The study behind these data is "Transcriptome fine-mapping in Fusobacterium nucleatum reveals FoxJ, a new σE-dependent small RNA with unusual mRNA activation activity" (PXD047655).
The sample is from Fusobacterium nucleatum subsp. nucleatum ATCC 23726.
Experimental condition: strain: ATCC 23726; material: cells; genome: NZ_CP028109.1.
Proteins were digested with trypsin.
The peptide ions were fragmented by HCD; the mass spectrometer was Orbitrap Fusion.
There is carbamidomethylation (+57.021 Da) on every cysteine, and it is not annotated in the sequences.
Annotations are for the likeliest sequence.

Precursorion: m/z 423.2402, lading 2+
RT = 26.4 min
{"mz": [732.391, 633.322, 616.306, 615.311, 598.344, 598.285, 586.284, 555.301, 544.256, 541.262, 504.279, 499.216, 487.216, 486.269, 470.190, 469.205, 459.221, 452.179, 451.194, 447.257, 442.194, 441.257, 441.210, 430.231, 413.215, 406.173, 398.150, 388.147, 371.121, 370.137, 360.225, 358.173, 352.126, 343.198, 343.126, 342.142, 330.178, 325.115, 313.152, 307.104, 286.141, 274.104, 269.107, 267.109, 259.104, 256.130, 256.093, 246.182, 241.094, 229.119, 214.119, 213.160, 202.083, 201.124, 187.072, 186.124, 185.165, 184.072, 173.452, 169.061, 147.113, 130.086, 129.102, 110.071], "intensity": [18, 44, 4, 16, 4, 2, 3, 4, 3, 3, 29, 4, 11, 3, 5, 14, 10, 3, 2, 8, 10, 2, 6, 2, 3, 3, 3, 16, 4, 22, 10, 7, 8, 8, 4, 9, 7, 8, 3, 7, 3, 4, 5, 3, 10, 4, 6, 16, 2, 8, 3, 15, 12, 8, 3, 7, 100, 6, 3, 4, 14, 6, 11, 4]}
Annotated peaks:
mz,ion
147.11,y1+ +K
246.18,y2+ +V
360.23,y3+ +N
447.26,y4+ +S
504.28,y5+ +G
633.32,y6+ +E
732.39,y7+ +V
213.16,b2+ +IV
129.10,y1-H2O+
130.09,y1-NH3+
343.20,y3-NH3+
430.23,y4-NH3+
486.27,y5-H2O+
615.31,y6-H2O+
185.17,a2+
169.06,EG-H2O internal
184.07,SN-H2O internal
186.12,NV-CO internal
187.07,EG internal
201.12,VE-CO internal
202.08,SN internal
214.12,NV internal
229.12,VE internal
241.09,GSN-H2O internal
256.09,EGS-H2O internal
259.10,GSN internal
274.10,EGS internal
286.14,VEG internal
358.17,GSNV internal
388.15,EGSN internal
First choice: IVEGSNVK (almost certain)
PTMs: none
Molecular formula: C36H64N10O13
Calculated mass: 844.4654 Da
Mass error: +0.5 ppm
From protein: Triosephosphate isomerase (tpiA, Q8RDX7)
Residues: 53-60
Stretches of unproven order: none
Probably mixed in: VRNANAVMHEK [z=3] - y3+ 413.22, b4+ 441.26, y4+ 544.26, b5+ 555.30